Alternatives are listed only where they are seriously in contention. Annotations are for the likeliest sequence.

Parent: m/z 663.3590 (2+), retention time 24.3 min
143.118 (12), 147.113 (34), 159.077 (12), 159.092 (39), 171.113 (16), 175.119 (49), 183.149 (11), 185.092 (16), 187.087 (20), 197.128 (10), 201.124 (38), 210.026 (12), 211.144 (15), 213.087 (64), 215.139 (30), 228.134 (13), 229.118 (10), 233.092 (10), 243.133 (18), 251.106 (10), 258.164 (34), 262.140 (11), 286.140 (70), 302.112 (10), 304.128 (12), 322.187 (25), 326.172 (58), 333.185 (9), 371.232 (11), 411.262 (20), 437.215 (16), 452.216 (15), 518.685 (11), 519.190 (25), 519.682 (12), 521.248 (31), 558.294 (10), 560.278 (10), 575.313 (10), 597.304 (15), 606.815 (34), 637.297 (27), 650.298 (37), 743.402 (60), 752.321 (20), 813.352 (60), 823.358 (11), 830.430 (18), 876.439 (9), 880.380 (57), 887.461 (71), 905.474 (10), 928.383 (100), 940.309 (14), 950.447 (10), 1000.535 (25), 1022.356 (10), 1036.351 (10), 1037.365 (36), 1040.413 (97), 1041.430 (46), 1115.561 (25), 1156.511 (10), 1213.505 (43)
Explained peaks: 147.113: y1 +K; 575.313: y5; 743.402: y7 +PA; 830.430: y8 +S; 887.461: y9 +G; 1000.535: y10 +I; 1115.561: y11 +D; 558.294: y11++; 606.815: y12++ +P; 211.144: b2 +LP; 326.172: b3 +D; 183.149: a2; 286.140: int(DIG)
Assignment: LPDIGSPATNNVK (confidence 0.99)
PTMs: none; Monoisotopic mass: 1324.6987 Da; Error: +3.6 ppm; Share of listed intensity explained: 26%; Neutral mass: 1324.703 Da

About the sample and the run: The sample: organism: Plasmodium falciparum; strain: NF54; extract: streptavidin pull-down of biotinylated proteins; method: nanoLC-MS/MS Orbitrap Exploris 480 DDA positive mode. Proteins were subjected to digestion with trypsin. Fragmented using HCD.